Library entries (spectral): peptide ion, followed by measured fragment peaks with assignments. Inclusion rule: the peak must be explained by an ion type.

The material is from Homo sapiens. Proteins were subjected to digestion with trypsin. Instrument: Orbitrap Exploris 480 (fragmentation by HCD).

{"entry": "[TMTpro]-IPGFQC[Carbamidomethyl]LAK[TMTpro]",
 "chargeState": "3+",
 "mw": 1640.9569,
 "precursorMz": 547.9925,
 "peaks": [[120.0807, 1000, "immonium F"], [155.0813, 54, "internal PG"], [276.1339, 30, "internal FQ"], [302.1496, 29, "internal PGF"], [305.2141, 229, "cleaved tag"], [390.3032, 222, "a_1"], [418.2980, 908, "b_1"], [430.2080, 60, "internal PGFQ"], [451.3194, 377, "y_1"], [522.3565, 382, "y_2"], [572.3721, 386, "b_3"], [635.4402, 95, "y_3"], [691.4453, 62, "a_4"], [719.4401, 162, "b_4"], [795.4714, 40, "y_4"], [847.4993, 52, "b_5"]]}
Match confidence: confident, 99%

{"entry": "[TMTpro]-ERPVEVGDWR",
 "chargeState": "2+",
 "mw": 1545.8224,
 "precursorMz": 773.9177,
 "peaks": [[112.0869, 25, "immonium R-NH3"], [157.1083, 16, "y_1-H2O"], [158.0922, 22, "y_1-NH3"], [159.0915, 44, "immonium W"], [175.1188, 191, "y_1"], [343.1880, 12, "y_2-H2O"], [344.1714, 67, "y_2-NH3"], [361.1979, 1000, "y_2"], [434.2560, 31, "b_1"], [459.1986, 11, "y_3-NH3"], [557.2924, 13, "y_9++"], [562.3631, 15, "a_2"], [573.3313, 36, "b_2-NH3"], [590.3577, 53, "b_2"], [593.8226, 65, "b_8++"], [632.3148, 36, "y_5"], [764.9127, 19, "p-H2O++"], [765.4048, 120, "p-NH3++"], [769.4523, 15, "b_4-NH3"], [887.5262, 23, "a_5"], [898.4940, 27, "b_5-NH3"], [915.5219, 39, "b_5"], [957.4778, 61, "y_8"], [997.5665, 11, "b_6-NH3"], [1071.6167, 11, "b_7"], [1169.6121, 56, "b_8-NH3"], [1186.6381, 501, "b_8"]]}
Match confidence: confident, 99%